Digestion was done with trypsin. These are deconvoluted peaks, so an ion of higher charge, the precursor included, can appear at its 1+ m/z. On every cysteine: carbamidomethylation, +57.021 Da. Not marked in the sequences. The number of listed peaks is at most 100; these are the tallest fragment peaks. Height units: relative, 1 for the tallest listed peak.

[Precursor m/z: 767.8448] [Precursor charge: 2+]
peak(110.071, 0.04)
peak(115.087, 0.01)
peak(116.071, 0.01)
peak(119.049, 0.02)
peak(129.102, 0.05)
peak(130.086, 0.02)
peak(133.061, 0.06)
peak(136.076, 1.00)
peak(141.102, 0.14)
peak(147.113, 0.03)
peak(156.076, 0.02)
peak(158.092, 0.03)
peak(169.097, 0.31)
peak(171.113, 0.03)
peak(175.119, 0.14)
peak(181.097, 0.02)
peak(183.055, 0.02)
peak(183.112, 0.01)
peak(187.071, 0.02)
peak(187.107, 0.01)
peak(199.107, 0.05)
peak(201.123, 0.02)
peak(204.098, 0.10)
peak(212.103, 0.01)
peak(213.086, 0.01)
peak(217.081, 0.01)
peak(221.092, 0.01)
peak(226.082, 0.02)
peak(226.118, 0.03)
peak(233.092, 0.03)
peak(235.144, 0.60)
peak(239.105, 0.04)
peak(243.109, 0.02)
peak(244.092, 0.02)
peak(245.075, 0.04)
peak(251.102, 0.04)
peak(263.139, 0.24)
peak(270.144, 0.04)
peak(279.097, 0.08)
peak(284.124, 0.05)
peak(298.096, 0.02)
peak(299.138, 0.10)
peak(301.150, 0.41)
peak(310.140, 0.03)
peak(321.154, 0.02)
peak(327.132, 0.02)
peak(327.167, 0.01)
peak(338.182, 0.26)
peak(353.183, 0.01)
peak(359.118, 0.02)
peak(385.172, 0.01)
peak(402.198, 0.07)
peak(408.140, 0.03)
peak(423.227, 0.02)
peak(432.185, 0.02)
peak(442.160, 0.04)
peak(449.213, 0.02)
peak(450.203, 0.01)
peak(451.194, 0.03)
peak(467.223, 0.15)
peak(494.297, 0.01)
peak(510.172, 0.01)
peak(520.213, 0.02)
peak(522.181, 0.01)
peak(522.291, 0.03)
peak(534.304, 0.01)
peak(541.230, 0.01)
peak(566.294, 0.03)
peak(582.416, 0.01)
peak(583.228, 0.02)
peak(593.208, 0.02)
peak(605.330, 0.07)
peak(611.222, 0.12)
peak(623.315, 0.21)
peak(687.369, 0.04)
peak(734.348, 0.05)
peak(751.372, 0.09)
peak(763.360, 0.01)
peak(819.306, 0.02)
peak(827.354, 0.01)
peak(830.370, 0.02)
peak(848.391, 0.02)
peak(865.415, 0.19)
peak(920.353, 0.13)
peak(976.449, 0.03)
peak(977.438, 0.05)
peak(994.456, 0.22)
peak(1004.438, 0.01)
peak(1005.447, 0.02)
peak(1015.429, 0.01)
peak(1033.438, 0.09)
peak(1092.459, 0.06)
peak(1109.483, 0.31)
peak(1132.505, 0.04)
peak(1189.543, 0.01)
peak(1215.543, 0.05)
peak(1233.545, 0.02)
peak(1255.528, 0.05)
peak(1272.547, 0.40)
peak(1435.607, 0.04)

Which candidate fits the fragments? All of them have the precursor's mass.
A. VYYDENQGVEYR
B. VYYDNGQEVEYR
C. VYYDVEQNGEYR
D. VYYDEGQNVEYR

Candidate A. Tally of matched b and y ions: 13 for A, 10 for B, 9 for C and 11 for D.

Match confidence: 99%
Matched peaks: Y immonium 136.076 | y1-17 158.092 | y1 175.119 | internal DE-28 217.081 | internal EN-18 226.082 | a2 235.144 | internal NQ 243.109 | internal EN 244.092 | internal DE 245.075 | internal YD-28 251.102 | b2 263.139 | internal YD 279.097 | internal YY-28 299.138 | y2-17 321.154 | internal YY 327.132 | y2 338.182 | internal DEN 359.118 | internal YDE 408.140 | internal YYD 442.160 | y3-18 449.213 | y3 467.223 | internal YDEN 522.181 | b4 541.230 | y4 566.294 | y5 623.315 | y6-17 734.348 | y6 751.372 | y7-17 848.391 | y7 865.415 | y8-18 976.449 | y8-17 977.438 | y8 994.456 | y9-17 1092.459 | y9 1109.483 | y10-17 1255.528 | y10 1272.547 | y11 1435.607